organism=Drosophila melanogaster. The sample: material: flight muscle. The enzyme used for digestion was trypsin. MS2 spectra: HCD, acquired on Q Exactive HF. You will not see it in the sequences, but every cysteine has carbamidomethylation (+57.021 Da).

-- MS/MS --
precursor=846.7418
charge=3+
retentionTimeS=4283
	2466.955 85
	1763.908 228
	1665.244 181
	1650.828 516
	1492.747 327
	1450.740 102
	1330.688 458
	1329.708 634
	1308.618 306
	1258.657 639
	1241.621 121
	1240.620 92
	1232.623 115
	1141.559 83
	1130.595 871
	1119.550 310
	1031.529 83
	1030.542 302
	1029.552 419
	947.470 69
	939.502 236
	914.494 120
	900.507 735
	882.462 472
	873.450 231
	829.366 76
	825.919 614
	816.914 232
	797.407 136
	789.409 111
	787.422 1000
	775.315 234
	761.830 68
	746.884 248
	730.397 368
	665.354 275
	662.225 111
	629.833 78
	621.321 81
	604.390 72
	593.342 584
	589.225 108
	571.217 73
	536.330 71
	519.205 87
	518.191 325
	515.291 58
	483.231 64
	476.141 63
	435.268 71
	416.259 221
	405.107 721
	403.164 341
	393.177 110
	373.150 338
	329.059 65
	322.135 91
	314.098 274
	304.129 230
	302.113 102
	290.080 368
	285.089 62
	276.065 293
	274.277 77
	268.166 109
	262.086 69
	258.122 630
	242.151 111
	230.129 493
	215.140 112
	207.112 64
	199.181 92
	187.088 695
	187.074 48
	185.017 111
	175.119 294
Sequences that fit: {"AWDCEIIGTYAQTELGHGTFLR": 0.99}
Calculated mass: 2537.2009 Da | Explained intensity: 70% | Source protein: Acyl-coenzyme A oxidase 1 (Acox1, Q7KML2) | Position in protein: 140-161 | Observed mass: 2537.204 Da
Peak labels:
- 175.119: y1
- 230.129: a2
- 258.122: b2
- 262.086: int CE-CO
- 276.065: int DC
- 290.080: int CE
- 302.113: int WD
- 373.150: b3
- 393.177: int GTYA
- 403.164: int CEI
- 405.107: int DCE
- 435.268: y3
- 518.191: int DCEI
- 593.342: y5
- 621.321: y11-NH3(2+)
- 629.833: y11(2+)
- 662.225: b5
- 665.354: y12(2+)
- 730.397: y6
- 746.884: y13(2+)
- 775.315: b6
- 787.422: y7
- 797.407: y14(2+)
- 816.914: y15-H2O(2+)
- 825.919: y15(2+)
- 873.450: y16-H2O(2+)
- 882.462: y16(2+)
- 900.507: y8
- 1029.552: y9
- 1130.595: y10
- 1241.621: y11-NH3
- 1258.657: y11
- 1329.708: y12
- 1492.747: y13
- 1650.828: y15
- 1763.908: y16